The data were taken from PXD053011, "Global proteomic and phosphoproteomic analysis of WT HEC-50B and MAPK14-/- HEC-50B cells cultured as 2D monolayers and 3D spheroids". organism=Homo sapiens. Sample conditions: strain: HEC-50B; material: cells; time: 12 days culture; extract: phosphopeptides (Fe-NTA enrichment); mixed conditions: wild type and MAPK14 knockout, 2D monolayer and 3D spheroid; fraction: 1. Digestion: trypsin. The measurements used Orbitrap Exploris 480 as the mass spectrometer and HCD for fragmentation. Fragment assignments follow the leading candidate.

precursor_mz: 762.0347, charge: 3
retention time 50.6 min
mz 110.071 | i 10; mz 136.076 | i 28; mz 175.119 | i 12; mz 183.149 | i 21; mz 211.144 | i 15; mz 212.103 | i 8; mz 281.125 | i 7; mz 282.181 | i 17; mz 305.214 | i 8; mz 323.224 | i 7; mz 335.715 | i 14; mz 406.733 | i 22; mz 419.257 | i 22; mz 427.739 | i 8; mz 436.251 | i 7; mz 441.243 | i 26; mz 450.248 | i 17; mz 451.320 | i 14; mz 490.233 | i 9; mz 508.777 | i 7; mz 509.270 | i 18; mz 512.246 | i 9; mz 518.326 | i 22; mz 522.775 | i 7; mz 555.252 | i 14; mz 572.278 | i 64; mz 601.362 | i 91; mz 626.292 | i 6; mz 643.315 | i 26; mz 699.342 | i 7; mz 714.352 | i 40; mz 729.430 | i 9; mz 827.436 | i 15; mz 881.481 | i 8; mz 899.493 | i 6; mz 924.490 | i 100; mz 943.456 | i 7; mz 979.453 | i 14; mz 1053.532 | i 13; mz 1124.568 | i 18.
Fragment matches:
m/z 175.12: y1
m/z 572.28: y6
m/z 643.32: y7
m/z 714.35: y8
m/z 827.44: y9
m/z 924.49: y10
m/z 1053.53: y11
m/z 1124.57: y12
m/z 419.26: b1
m/z 518.33: b2
m/z 699.34: b3
m/z 555.25: y6-NH3
m/z 626.29: y7-NH3
m/z 601.36: b3-H3PO4
m/z 899.49: b6-H3PO4
m/z 979.45: b6-H2O
m/z 183.15: int(PL-CO)
m/z 211.14: int(PL)
m/z 212.10: int(PN)
m/z 282.18: int(PLA)
m/z 136.08: imm Y
m/z 305.21: intact tag
Assignment: [TMTpro]-NVT[Phospho]PNSYAEPLAAPGGGER
Confidence: very high
PTMs: a TMTpro tag on the N-terminus and phosphorylation on T3; Precursor error: -1.5 ppm; Matched intensity: 74%; Observed mass: 2283.082 Da; Stretches of unproven order: P4-Y7, P14-E18